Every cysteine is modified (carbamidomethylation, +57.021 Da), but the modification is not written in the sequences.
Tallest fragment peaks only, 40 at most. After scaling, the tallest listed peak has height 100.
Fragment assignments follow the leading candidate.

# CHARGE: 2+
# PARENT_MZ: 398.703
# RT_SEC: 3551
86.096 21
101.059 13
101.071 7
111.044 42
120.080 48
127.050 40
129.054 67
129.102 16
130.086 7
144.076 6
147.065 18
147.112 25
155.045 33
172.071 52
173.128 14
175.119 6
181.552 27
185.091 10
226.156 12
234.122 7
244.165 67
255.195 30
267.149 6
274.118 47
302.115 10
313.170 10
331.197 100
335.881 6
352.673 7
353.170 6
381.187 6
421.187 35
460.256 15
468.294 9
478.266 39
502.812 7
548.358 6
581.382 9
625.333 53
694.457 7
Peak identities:
331.197	y3
244.165	y2
625.333	y5
172.071	b2
120.080	imm. F
478.266	y4
155.045	b2-NH3
147.112	y1
129.102	y1-H2O
460.256	y4-H2O
226.156	y2-H2O
185.091	int(SP)
313.170	y5^2+
302.115	b3-NH3
130.086	y1-NH3
144.076	a2
Best match: GNFFSPK
Match confidence: 0.99
Monoisotopic mass: 795.3915 Da; Share of listed intensity explained: 53%; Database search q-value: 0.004; Observed mass: 795.391 Da; Peptide ends: one end was not made by the enzyme

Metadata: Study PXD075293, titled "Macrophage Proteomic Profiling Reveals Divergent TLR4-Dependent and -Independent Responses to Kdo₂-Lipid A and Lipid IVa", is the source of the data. This one is from Mus musculus. The digesting enzyme was trypsin. Acquired on LTQ Orbitrap Elite with HCD.